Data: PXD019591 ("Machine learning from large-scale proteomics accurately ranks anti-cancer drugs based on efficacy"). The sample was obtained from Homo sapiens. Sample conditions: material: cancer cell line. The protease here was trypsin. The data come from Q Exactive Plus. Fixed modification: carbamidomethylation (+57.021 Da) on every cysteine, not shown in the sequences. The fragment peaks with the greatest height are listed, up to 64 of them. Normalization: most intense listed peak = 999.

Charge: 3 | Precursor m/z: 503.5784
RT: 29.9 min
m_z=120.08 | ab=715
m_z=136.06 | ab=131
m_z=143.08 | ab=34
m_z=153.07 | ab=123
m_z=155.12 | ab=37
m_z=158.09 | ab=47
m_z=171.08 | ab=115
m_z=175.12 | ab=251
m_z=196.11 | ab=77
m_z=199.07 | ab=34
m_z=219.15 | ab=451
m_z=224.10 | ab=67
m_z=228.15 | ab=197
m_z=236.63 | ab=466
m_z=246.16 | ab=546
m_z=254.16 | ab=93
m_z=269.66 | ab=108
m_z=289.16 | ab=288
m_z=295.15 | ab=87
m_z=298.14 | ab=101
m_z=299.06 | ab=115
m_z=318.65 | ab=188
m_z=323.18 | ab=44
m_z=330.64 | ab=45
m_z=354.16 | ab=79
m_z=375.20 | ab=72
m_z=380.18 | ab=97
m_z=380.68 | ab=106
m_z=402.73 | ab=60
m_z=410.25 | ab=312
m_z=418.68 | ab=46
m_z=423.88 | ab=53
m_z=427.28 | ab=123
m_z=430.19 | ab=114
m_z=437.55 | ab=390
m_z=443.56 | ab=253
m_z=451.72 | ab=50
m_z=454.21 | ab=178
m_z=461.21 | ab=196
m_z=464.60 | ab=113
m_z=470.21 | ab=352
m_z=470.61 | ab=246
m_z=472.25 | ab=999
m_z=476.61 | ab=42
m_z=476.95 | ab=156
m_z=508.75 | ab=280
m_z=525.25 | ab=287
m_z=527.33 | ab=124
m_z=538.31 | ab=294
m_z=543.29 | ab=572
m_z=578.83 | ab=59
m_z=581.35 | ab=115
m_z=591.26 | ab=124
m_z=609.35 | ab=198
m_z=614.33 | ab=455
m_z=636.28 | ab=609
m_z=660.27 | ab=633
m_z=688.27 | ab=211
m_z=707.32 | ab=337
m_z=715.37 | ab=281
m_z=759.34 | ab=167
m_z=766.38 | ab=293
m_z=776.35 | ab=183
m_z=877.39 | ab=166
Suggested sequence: RAS(ph)LQASTAAPEAR
Estimated probability: 0.99
Molecular formula: C58H102N21O24P
Monoisotopic mass: 1507.7144 Da
Precursor error: -0.7 ppm
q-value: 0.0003
From protein: AMP deaminase 2 (AMPD2, Q01433)
Protein positions: 20-33
Residues whose order the peaks leave open: R1-A2, S3-Q5
Peaks accounted for: 472.25 is y4, 636.28 is b5, 543.29 is y5, 246.16 is y2, 236.63 is y4^2+, 614.33 is y6, 707.32 is b6, 410.25 is b4-98, 538.31 is b5-98, 715.37 is y7, 175.12 is y1, 609.35 is b6-98, 228.15 is b2, 318.65 is b5^2+, 776.35 is b7-18, 877.39 is b8-18, 269.66 is b5-98^2+, 298.14 is internal-APE, 354.16 is b6^2+, 375.20 is y3, 158.09 is y1-17, 143.08 is internal-AA